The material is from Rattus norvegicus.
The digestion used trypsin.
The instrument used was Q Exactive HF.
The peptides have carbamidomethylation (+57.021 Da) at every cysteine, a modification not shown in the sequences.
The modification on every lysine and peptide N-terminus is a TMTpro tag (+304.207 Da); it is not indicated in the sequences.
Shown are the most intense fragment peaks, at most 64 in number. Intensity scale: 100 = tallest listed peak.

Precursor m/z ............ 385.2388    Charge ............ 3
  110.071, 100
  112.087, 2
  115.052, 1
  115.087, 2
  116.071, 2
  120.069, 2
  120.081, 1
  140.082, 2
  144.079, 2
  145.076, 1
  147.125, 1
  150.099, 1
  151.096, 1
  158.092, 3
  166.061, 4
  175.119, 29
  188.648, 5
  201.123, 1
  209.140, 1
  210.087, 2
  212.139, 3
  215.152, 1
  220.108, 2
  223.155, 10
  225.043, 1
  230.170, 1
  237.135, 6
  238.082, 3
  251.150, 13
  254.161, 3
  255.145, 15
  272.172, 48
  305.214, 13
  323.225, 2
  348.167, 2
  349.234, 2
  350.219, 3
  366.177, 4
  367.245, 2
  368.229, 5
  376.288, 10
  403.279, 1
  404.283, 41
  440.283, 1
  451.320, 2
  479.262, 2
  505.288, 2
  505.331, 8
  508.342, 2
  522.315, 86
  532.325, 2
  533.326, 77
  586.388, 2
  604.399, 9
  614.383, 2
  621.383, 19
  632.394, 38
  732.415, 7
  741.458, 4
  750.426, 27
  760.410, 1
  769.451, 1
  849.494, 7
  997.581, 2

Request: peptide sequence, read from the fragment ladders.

The precursor ion (m/z 385.2388, charge 3+) has a neutral mass of 1152.695 Da.

With water plus a proton (19.018) as the starting point, the y ladder from the C-terminus reads:
y1 175.119: +156.101 = R
y2 272.172: +97.053 = P
y4 522.315: +250.143 = possibly H + L/I
y5 621.383: +99.068 = V
y6 750.426: +129.043 = E
Subtracting the last y ion from MH+: 403.28 = V with the terminal +304.21

Here is the b series, read from the N-terminus and starting from a proton (1.007):
b1 404.283: +403.276 = V with the terminal +304.21
b2 533.326: +129.043 = E
b3 632.394: +99.068 = V
b4 769.451: +137.057 = H
How far from the last b ion to MH+ minus water? 366.24 = a stretch that the mass alone does not identify

The complement of y 272.172 lies 113.09 from b 769.451: L/I

The peptide matched here is VEVHLPR; its mass is calculated as 1152.694 Da. The steps do not tell L from I, so the letters chosen there are not shown by the ladders.

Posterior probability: 99%
Ions assigned: H immonium 110.071, R-NH3 immonium 112.087, y1-NH3 158.092, y1 175.119, internal VH-CO 209.140, internal HL-CO 223.155, internal VH 237.135, internal HL 251.150, y2-H2O 254.161, y2-NH3 255.145, y2 272.172, whole tag 305.214, internal EVH-H2O 348.167, internal VHL 350.219, internal EVH 366.177, y3-H2O 367.245, y3-NH3 368.229, a1 376.288, b1 404.283, internal EVHL 479.262, y4-NH3 505.288, a2 505.331, y4 522.315, b2 533.326, a3 604.399, b3-H2O 614.383, y5 621.383, b3 632.394, y6-H2O 732.415, a4 741.458, y6 750.426, b4 769.451